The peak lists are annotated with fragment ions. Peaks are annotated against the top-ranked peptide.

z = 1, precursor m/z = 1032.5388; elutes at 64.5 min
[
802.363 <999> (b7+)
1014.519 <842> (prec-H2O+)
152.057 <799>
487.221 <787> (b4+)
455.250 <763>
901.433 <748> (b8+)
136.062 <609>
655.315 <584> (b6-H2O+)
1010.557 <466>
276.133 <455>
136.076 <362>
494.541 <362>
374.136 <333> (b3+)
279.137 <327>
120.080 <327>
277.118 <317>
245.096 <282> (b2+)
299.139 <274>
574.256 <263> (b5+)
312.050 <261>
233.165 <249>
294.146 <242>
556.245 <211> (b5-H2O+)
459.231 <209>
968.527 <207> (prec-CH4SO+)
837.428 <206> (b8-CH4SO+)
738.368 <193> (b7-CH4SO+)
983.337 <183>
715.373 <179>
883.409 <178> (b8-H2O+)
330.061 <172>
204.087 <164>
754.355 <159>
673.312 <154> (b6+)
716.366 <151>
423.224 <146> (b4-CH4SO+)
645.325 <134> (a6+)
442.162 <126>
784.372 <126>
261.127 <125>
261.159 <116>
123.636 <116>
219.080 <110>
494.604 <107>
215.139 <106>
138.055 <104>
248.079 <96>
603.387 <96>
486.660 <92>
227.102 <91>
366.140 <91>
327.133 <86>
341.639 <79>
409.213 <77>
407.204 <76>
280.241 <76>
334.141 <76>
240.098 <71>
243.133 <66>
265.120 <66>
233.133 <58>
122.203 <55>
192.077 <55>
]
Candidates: {"M(+15.99)PEISVEVL": 0.99}
Formula: C45H77N9O16S | Monoisotopic mass: 1031.5209 Da | From protein: Probable E3 ubiquitin-protein ligase HERC1 (HERC1, Q15751) | Species: Homo sapiens

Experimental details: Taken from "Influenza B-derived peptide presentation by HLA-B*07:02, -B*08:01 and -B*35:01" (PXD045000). The sample originates from Homo sapiens. Conditions of this sample: strain: C1R.B*35:01; material: B-lymphoblastoid cells; genotype: transfected with HLA-B*35:01; treatment: uninfected; extract: HLA class I peptides immunopurified with W6/32 antibody; fraction: pool 1. No protease was used to prepare these peptides. Measured on Q Exactive.